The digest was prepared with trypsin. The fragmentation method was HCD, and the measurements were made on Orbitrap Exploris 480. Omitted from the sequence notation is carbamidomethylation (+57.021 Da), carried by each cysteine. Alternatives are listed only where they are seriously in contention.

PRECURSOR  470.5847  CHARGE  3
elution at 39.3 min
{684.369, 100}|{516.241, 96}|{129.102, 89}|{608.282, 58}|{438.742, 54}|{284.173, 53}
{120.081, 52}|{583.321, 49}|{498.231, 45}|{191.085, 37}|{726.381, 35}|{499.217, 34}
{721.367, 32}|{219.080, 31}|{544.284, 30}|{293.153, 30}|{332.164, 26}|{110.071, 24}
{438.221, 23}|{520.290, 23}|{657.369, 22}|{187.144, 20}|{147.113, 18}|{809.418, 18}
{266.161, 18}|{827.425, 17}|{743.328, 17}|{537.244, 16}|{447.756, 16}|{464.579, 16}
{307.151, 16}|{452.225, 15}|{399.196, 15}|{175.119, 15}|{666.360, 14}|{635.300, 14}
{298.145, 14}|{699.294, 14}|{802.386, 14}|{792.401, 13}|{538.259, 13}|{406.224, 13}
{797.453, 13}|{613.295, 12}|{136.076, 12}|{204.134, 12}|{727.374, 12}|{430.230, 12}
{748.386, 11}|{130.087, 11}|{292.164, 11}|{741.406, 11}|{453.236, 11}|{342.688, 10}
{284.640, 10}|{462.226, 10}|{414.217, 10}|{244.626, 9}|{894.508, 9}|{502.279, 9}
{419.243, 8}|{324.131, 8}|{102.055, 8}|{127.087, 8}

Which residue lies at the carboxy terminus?
K, lysine.

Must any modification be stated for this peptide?
No modifications to list.

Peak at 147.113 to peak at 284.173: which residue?
A difference of 137.060 is observed; it matches histidine (H), residue mass 137.059.

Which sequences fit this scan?
KADNSPLTIADHK
Chance of being right: 0.99

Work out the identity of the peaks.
{"147.11": "y1 +K", "284.17": "y2 +H", "399.20": "y3 +D", "583.32": "y5 +IA", "292.16": "y5^2", "684.37": "y6 +T", "342.69": "y6^2", "797.45": "y7 +L", "894.51": "y8 +P", "447.76": "y8^2", "516.24": "b5", "613.30": "b6 +P", "307.15": "b6^2", "726.38": "b7 +L", "827.43": "b8 +T", "414.22": "b8^2", "129.10": "y1-H2O", "130.09": "y1-NH3", "266.16": "y2-H2O", "452.23": "y4-H2O", "666.36": "y6-H2O", "498.23": "b5-H2O", "499.22": "b5-NH3", "809.42": "b8-H2O", "464.58": "precursor-H2O^3", "324.13": "int. ADH", "110.07": "immonium H"}
Likely interfering peptide: M(ox)AIANTM(ox)R, charge 2, m/z 470.22; its peaks: y1 175.12, b2 219.08, b3 332.16, y4 537.24, y5 608.28, y6 721.37, y7 792.40